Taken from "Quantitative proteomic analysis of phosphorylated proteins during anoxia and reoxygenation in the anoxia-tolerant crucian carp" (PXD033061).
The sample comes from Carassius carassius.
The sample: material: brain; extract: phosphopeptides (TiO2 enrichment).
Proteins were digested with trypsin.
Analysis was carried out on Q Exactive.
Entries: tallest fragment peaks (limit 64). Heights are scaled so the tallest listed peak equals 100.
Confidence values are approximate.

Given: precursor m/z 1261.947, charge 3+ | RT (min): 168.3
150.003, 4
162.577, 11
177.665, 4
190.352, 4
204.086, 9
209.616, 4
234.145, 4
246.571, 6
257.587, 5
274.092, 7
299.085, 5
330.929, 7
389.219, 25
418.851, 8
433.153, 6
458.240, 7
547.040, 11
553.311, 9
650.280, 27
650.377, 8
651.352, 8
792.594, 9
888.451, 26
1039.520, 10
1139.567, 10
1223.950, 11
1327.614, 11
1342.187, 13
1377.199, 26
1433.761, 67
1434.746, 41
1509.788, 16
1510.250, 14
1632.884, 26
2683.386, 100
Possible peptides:
  QFLIS(ph)PPAS(ph)PPVGWAQSLDAKPGINFDLLC(cam)AVSK 0.55
Neutral mass: 3782.819 Da
Interpreted peaks: y2 at 234.145 | b3 at 389.219 | internal S(ph)PPA at 433.153 | y8-17 at 888.451 | y25(2+) at 1342.187 | y13 at 1433.761 | y15 at 1632.884 | y25 at 2683.386